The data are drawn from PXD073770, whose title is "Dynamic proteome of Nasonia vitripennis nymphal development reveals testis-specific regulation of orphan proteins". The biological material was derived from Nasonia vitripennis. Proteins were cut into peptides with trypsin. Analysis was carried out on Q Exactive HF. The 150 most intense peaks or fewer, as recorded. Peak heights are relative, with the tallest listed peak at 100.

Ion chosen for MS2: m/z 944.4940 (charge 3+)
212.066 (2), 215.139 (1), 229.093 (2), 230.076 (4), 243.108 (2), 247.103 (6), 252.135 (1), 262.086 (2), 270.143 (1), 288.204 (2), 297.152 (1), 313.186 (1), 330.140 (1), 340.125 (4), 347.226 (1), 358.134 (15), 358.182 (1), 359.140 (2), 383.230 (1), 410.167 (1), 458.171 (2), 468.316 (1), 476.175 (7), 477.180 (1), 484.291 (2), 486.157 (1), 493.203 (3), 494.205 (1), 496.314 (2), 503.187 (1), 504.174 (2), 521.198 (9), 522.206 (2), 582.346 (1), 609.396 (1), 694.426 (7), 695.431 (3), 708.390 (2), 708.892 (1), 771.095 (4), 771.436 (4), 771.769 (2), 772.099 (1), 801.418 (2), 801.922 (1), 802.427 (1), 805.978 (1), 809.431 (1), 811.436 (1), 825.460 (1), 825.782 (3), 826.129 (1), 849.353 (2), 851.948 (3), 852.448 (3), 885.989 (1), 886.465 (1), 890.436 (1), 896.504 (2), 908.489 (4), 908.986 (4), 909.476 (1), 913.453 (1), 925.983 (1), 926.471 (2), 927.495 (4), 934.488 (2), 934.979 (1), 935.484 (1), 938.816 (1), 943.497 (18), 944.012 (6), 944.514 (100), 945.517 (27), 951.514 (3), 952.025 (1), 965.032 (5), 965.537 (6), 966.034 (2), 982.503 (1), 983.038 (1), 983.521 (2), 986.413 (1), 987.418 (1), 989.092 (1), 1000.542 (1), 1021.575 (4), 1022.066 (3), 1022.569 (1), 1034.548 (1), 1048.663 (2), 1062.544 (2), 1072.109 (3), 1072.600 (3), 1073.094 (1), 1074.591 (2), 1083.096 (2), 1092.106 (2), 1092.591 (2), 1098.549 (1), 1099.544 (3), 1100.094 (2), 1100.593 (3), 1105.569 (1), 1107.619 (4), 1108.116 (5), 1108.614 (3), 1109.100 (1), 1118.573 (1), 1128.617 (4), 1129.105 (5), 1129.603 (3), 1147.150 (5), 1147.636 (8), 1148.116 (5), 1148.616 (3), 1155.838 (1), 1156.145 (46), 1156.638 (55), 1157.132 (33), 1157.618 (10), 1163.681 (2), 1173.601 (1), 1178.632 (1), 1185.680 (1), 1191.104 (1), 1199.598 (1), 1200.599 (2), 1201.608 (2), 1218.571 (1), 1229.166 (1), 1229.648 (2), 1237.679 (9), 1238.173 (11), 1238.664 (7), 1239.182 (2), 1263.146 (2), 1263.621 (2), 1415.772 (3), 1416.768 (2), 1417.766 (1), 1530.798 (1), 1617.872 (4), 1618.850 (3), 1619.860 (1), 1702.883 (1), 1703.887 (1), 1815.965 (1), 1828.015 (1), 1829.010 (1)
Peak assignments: y3+ 347.226; y4+ 484.291; y6+ 694.426; y9+ 1048.663; y10+ 1163.681; y10++ 582.346; y12+ 1415.772; y12++ 708.390; y13+ 1530.798; y14++ 801.418; y15+ 1702.883; y15++ 851.948; y16+ 1815.965; y16++ 908.489; y17++ 965.032; y18++ 1021.575; y19++ 1072.109; y20++ 1107.619; y21++ 1156.145; y22++ 1237.679; b3+ 230.076; b4+ 358.134; b5+ 521.198; y21-H2O++ 1147.150; y21-NH3++ 1147.636; y22-NH3++ 1229.166; b3-H2O+ 212.066; b4-H2O+ 340.125; b5-H2O+ 503.187; b5-NH3+ 504.174; a4+ 330.140; a5+ 493.203; prec-NH3+++ 938.816; internal TL 215.139; internal GGQ 243.108; internal PAT-H2O 252.135; internal PAT 270.143; internal PATL 383.230; internal PATLL 496.314; internal PATLLL 609.396; b4+ M+1 359.140; a5+ M+1 494.205; b5+ M+1 522.206; y6+ M+1 695.431; y12++ M+1 708.892; y14++ M+1 801.922; y14++ M+2 802.427; y15++ M+1 852.448; y16++ M+1 908.986; y17++ M+1 965.537; y17++ M+2 966.034; y20++ M+1 1108.116; y20++ M+2 1108.614; y21++ M+1 1156.638; y21++ M+2 1157.132; y22++ M+1 1238.173; y22++ M+2 1238.664; y12+ M+1 1416.768; y12+ M+2 1417.766; y15+ M+1 1703.887
Possible sequences:
1) DGGQYPATLLLTADHDDRVVPLHSLK - 99%
Calculated monoisotopic mass: 2830.4614 Da; Precursor mass error: -0.4 ppm; Precursor neutral mass: 2830.460 Da; Order not fixed by the main ion series: D1-G3, H15-D16, R18-V20, P21-L22, S24-K26